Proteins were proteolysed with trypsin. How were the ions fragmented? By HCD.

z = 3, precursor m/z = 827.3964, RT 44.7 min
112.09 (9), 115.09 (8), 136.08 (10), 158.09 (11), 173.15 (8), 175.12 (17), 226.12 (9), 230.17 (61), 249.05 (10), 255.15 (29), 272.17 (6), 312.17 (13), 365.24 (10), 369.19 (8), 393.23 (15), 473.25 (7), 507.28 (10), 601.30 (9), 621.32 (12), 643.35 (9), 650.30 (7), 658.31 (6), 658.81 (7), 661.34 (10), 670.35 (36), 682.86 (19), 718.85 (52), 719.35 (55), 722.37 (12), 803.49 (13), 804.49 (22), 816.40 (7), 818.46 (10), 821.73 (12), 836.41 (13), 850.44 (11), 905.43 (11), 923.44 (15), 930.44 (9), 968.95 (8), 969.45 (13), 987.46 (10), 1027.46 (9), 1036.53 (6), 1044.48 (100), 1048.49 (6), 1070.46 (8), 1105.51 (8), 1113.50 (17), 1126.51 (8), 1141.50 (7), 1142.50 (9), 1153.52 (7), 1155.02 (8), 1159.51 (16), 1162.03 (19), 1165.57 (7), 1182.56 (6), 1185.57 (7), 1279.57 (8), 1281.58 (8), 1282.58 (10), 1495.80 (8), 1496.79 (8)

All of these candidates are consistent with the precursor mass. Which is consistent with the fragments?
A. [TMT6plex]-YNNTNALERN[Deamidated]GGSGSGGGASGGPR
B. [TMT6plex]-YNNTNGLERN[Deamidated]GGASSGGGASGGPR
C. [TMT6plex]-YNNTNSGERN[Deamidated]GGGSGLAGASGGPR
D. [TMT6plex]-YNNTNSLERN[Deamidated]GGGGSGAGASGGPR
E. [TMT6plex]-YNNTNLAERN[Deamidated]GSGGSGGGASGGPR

Best fit: D
Count of matched b and y ions: 14 for A, 14 for B, 15 for C, 21 for D and 14 for E.

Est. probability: 0.99
Interpreted peaks: 112.09 [imm. R-NH3], 136.08 [imm. Y], 158.09 [y1-NH3], 175.12 [y1], 230.17 [whole tag], 255.15 [y2-NH3], 272.17 [y2], 312.17 [y3-NH3], 365.24 [a1], 369.19 [y4-NH3], 393.23 [b1], 473.25 [y5], 507.28 [b2], 601.30 [y7], 621.32 [b3], 658.31 [y16²⁺], 658.81 [y16²⁺ isotope], 661.34 [b9²⁺], 718.85 [b10²⁺], 719.35 [b10²⁺ isotope], 722.37 [b4], 816.40 [y10], 821.73 [prec-NH3³⁺], 836.41 [b5], 905.43 [b6-H2O], 923.44 [b6], 930.44 [y12], 968.95 [b18²⁺], 969.45 [y13-H2O], 987.46 [y13], 1027.46 [y14-NH3], 1036.53 [b7], 1044.48 [y14], 1141.50 [y15-H2O], 1142.50 [y15-H2O isotope], 1159.51 [y15], 1165.57 [b8]